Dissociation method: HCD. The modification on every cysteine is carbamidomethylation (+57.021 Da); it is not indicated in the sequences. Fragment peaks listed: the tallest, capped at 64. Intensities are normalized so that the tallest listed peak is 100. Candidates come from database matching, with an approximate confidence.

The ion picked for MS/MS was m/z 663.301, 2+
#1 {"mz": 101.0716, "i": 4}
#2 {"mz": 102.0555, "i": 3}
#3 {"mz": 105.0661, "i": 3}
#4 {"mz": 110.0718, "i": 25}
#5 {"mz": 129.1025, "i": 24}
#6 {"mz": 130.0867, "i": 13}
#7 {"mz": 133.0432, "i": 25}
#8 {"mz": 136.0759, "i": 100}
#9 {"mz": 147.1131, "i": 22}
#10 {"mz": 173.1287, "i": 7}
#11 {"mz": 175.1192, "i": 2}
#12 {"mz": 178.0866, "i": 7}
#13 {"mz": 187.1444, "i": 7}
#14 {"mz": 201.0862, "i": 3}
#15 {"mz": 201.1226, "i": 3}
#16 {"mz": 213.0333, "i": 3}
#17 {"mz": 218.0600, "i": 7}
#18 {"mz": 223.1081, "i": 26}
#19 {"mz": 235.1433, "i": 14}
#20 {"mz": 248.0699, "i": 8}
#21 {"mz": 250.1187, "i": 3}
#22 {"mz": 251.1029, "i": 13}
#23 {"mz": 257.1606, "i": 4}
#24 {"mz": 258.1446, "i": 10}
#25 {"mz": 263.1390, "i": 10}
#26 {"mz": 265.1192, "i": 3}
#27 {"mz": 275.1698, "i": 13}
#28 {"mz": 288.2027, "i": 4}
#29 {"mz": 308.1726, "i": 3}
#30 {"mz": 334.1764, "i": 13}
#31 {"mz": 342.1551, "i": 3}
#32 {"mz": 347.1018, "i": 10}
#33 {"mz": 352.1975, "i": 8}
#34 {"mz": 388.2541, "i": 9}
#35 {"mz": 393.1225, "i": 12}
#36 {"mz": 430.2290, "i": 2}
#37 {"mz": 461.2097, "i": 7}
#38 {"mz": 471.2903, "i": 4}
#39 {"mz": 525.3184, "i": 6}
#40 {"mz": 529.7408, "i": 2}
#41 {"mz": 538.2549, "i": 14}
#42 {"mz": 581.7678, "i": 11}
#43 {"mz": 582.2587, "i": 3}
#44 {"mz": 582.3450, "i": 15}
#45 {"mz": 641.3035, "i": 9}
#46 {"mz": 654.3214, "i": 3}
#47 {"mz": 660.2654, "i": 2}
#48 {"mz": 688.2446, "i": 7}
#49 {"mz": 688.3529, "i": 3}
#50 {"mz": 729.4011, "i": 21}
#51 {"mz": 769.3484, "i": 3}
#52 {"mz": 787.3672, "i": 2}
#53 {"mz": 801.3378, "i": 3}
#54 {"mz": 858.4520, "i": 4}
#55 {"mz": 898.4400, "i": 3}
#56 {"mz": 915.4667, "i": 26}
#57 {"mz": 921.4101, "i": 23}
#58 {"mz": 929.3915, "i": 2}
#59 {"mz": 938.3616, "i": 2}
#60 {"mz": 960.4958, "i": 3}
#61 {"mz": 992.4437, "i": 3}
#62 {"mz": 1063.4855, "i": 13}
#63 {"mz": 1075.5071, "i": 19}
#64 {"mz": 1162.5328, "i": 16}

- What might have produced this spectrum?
  - YSCGEFGHIQK (0.99)

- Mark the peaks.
  147.1131  y1
275.1698  y2
388.2541  y3
525.3184  y4
582.3450  y5
729.4011  y6
858.4520  y7
915.4667  y8
1075.5071  y9
538.2549  y9²⁺
1162.5328  y10
581.7678  y10²⁺
251.1029  b2
938.3616  b8
129.1025  y1-H2O
130.0867  y1-NH3
257.1606  y2-H2O
258.1446  y2-NH3
898.4400  y8-NH3
529.7408  y9-NH3²⁺
393.1225  b3-H2O
223.1081  a2
218.0600  internal CG
248.0699  internal SC
308.1726  internal GHI
342.1551  internal FGH
347.1018  internal CGE
101.0716  imm. Q
102.0555  imm. E
110.0718  imm. H
133.0432  imm. C(cam)
136.0759  imm. Y

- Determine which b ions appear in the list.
  b2 and b8.

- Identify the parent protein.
  CCHC-type zinc finger nucleic acid binding protein (CNBP, P62633), residues 120 to 130.

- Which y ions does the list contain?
  y1, y2, y3, y4, y5, y6, y7, y8, y9 and y10.

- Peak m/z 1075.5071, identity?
  The m/z 1075.5071 peak is y9, meaning the last 9 residues (CGEFGHIQK), charge 1+.